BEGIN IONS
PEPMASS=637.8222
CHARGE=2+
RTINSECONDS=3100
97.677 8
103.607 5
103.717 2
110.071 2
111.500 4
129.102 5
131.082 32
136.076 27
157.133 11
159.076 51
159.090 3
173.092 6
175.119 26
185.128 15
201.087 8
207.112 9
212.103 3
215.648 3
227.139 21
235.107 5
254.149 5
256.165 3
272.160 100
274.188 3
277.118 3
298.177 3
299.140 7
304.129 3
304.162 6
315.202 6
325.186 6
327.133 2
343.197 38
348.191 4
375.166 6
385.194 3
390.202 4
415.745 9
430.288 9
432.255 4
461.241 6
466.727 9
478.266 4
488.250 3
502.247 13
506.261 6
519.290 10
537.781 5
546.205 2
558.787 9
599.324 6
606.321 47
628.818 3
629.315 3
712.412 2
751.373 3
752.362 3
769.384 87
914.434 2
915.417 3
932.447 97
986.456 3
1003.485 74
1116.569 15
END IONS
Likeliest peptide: SALAYYSSKER, probability 99%
Modifications: none | Theoretical neutral mass: 1273.6303 Da | Error: -0.3 ppm | Intensity explained: 85% | Backbone bonds with an ion: 9 of 10 | Organism: Leishmania tarentolae | Measured neutral mass: 1273.630 Da | Order taken from the database: S1-A2
Matched peaks: {"131.082": "a2", "136.076": "immonium Y", "157.133": "internal AL-CO", "159.076": "b2", "175.119": "y1", "185.128": "internal AL", "207.112": "internal AY-CO", "235.107": "internal AY", "254.149": "b3-H2O", "256.165": "internal ALA", "272.160": "b3", "299.140": "internal YY-CO", "304.162": "y2", "315.202": "a4", "325.186": "b4-H2O", "327.133": "internal YY", "343.197": "b4", "348.191": "internal LAY", "385.194": "y6²⁺", "432.255": "y3", "466.727": "y7²⁺", "478.266": "a5", "488.250": "b5-H2O", "502.247": "y8²⁺", "506.261": "b5", "519.290": "y4", "558.787": "y9²⁺", "606.321": "y5", "628.818": "p-H2O²⁺", "629.315": "p-NH3²⁺", "751.373": "y6-H2O", "752.362": "y6-NH3", "769.384": "y6", "914.434": "y7-H2O", "915.417": "y7-NH3", "932.447": "y7", "986.456": "y8-NH3", "1003.485": "y8", "1116.569": "y9"}

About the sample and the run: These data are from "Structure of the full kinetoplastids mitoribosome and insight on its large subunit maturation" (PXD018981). Species in the dataset: Leishmania tarentolae and Trypanosoma cruzi cruzi. Protease used: trypsin. Fragmentation: HCD; instrument: Q Exactive.